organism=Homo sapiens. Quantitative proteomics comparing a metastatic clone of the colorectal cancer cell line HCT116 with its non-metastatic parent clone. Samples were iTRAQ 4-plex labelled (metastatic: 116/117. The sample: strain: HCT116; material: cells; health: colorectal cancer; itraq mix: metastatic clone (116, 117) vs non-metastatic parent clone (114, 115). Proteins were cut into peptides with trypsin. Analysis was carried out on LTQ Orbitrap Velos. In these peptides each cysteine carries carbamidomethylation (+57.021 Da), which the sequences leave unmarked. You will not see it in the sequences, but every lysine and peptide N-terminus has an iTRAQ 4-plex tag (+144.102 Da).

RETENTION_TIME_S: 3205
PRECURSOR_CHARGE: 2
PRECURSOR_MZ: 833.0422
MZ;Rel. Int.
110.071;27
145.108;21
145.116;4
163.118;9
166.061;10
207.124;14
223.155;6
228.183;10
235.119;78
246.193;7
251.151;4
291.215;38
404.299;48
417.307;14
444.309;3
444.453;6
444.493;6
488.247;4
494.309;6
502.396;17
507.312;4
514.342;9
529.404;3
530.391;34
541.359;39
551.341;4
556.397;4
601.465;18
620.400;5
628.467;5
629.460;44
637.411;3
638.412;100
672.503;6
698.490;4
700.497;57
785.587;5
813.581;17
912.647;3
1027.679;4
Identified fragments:
638.41  y4
235.12  internal PH
700.50  b4
404.30  y2
629.46  b3
541.36  y3
291.22  y1
530.39  b2
110.07  immonium H
145.11  whole tag
601.47  a3
813.58  b5
502.40  a2
417.31  b1
207.12  internal PH-CO
514.34  b7++
223.16  internal HI-CO
672.50  a4
785.59  a5
620.40  y4-H2O
251.15  internal HI
1027.68  b7
912.65  b6
Proposed peptide: KLVAIVDPHIK
Conf.: almost certain
Lower-ranked matches: nothing close
PTMs: only the fixed ones; Formula: C70[13C]9H137N18[15N]3O17; Error: -1.0 ppm; Backbone bonds with an ion: 10 of 10; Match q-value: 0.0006; Source protein: Neutral alpha-glucosidase AB (GANAB, Q14697); Residues: 462-472; Precursor neutral mass: 1664.070 Da